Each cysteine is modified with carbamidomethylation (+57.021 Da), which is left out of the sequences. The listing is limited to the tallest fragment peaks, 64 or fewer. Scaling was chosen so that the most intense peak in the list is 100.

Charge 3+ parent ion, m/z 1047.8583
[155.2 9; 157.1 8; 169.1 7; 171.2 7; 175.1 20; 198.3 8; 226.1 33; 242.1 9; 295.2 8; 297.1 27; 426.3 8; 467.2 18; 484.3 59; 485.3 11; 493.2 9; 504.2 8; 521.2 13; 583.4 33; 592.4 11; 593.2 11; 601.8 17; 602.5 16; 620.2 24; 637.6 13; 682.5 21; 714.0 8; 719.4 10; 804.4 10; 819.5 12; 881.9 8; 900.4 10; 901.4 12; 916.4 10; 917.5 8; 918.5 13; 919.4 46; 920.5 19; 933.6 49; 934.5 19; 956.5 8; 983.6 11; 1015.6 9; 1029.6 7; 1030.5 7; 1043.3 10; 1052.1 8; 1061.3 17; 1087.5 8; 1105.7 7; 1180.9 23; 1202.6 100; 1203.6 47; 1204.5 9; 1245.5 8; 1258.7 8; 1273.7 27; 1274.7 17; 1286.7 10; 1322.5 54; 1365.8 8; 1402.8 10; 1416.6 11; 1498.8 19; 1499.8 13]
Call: VASGPSPGEGISPQSAQAPQAPGDNHVVPVLR with a sodium ion in place of a proton (+21.982 Da) (unlocalised)
Est. probability: 90%
Species: Homo sapiens; Measured neutral mass: 3140.553 Da
Matched peaks: 157.1 y1-H2O+, 171.2 b2+, 175.1 y1+, 297.1 b4-H2O+, 467.2 y4-NH3+ or y8++, 484.3 y4+, 485.3 y4+ iso1, 583.4 y5+, 601.8 y11++, 637.6 y12++, 682.5 y6+, 714.0 b16-H2O++, 804.4 b9+, 819.5 y7+, 881.9 y26+++, 916.4 y8-NH3+, 919.4 y18-H2O++, 933.6 y8+, 934.5 y8+ iso1, 983.6 y19-H2O++, 1030.5 y9-H2O+, 1087.5 y10-H2O+, 1105.7 y10+, 1202.6 y11+, 1203.6 y11+ iso1, 1245.5 y24++, 1273.7 y12+, 1274.7 y12+ iso1, 1286.7 b14+, 1322.5 y26++, 1365.8 y27++, 1498.8 y14+, 1499.8 y14+ iso1

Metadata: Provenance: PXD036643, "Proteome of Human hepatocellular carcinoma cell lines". Origin (species): Homo sapiens. Sample details: run type: fraction series; strain: HCCLM3; material: cultured cells; health: hepatocellular carcinoma; medium: DMEM with 10% fetal bovine serum; extract: whole-cell lysate tryptic peptides, high-pH reversed-phase fractionated; fraction: 4. Digest: trypsin. The spectra come from Q Exactive HF, and fragmentation was by HCD. Low-resolution MS/MS; allow 0.5 m/z on fragment masses.